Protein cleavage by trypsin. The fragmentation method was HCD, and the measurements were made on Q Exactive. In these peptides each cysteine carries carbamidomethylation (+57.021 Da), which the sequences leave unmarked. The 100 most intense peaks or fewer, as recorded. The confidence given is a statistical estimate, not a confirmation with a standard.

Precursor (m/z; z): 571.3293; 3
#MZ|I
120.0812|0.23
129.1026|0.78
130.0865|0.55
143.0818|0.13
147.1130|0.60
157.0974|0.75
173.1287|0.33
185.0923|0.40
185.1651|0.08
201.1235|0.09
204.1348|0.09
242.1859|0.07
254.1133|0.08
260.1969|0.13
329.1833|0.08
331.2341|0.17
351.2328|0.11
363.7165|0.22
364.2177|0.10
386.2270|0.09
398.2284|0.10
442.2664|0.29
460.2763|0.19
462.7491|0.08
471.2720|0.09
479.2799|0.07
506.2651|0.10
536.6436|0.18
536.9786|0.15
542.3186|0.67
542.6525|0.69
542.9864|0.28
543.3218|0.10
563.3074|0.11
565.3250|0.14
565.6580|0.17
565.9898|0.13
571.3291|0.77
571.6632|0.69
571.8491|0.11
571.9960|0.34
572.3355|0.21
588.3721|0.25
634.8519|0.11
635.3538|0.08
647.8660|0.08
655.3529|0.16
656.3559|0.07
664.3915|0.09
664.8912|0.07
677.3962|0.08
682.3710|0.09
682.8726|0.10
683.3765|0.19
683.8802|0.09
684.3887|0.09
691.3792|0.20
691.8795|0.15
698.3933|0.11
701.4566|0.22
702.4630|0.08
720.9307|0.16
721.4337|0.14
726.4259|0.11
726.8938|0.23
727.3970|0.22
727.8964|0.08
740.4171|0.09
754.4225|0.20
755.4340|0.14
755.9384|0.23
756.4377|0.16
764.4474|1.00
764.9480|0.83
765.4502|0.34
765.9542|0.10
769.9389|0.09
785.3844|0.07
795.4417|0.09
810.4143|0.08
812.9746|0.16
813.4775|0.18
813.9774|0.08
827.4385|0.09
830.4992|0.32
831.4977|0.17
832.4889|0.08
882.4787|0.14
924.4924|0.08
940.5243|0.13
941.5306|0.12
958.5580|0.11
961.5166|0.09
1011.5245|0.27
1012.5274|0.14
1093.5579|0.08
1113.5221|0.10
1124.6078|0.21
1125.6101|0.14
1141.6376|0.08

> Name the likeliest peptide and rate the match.
SPSIRNVQELKEAIK, firm, 99%

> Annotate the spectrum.
764.4474,y13^2
764.9480,y13^2 13C
129.1026,y1-H2O
571.3291,precursor^3
157.0974,a2
571.6632,precursor^3 13C
542.6525,y14^3 13C
542.3186,y14^3
147.1130,y1
130.0865,y1-NH3
185.0923,b2
765.4502,y13^2 13C2
571.9960,precursor^3 13C2
173.1287,SI-CO internal
830.4992,y7
442.2664,y4-H2O
542.9864,y14^3 13C2
1011.5245,b9
588.3721,y5
755.9384,y13-NH3^2
726.8938,b13^2
701.4566,y6
727.3970,b13^2 13C
572.3355,precursor^3 13C3
1124.6078,b10
691.3792,b12^2
754.4225,b7
460.2763,y4
813.4775,y7-NH3
331.2341,y3
565.6580,precursor-NH3^3
831.4977,y7 13C
812.9746,y14^2
720.9307,y12^2
756.4377,y13-NH3^2 13C
655.3529,b6
691.8795,b12^2 13C
1125.6101,b10 13C
721.4337,y12^2 13C
882.4787,b8
1012.5274,b9 13C
565.3250,precursor-H2O^3
565.9898,precursor-NH3^3 13C
260.1969,y2
958.5580,y8
726.4259,a7
351.2328,y6^2
765.9542,y13^2 13C3
506.2651,b9^2
682.8726,b12-H2O^2 13C
543.3218,y14^3 13C3
201.1235,SI internal
682.3710,b12-H2O^2
664.3915,y11^2
471.2720,y8-NH3^2
702.4630,y6 13C
254.1133,b3-H2O
329.1833,KEA internal
727.8964,b13^2 13C2
242.1859,y2-H2O
664.8912,y11^2 13C
656.3559,b6 13C